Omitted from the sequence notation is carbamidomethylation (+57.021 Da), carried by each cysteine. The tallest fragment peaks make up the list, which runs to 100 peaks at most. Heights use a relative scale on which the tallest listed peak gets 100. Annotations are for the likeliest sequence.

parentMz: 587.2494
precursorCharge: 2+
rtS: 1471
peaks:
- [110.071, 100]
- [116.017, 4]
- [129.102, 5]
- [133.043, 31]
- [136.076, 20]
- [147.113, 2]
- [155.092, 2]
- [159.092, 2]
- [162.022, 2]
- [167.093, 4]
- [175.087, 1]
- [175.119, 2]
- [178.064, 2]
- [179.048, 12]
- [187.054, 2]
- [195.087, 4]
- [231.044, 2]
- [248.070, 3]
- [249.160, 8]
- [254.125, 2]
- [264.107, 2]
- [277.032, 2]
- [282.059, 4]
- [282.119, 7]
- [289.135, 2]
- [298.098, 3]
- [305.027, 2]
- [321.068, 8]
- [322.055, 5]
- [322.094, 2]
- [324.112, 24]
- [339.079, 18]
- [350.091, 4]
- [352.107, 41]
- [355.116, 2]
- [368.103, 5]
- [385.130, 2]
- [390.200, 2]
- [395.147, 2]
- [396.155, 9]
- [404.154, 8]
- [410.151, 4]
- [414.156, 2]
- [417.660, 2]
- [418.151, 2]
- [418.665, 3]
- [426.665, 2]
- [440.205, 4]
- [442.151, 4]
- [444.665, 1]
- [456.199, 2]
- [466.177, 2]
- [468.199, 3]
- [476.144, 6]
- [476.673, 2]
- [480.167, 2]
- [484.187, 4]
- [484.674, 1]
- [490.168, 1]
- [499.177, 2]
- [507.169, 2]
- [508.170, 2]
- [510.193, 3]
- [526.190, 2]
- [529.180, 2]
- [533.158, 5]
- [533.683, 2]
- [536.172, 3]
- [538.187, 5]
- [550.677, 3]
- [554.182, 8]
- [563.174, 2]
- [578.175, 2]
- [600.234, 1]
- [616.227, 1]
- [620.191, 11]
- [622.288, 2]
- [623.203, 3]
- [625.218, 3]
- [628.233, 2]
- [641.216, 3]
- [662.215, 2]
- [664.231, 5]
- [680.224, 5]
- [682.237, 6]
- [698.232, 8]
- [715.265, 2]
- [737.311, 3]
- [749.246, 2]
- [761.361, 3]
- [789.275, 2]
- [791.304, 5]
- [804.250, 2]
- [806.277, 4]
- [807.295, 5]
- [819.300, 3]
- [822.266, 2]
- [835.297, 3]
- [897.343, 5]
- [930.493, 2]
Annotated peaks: 147.113 [y1 +K] | 390.200 [y3 +NE] | 622.288 [y5 +TM] | 737.311 [y6 +D] | 897.343 [y7 +C] | 129.102 [y1-18] | 249.160 [a2] | 133.043 [Imm-C(cam)] | 136.076 [Imm-Y]
Proposed sequence: YLCDTMNEK
How sure: 65%
Alternative assignments: something unlisted, probability 35%

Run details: Sample origin: Homo sapiens. Sample details: material: urine; method: Orbitrap Exploris 480, FAIMS 3 compensation voltages, 180 min gradient. Cleaved with trypsin. Fragmentation = HCD.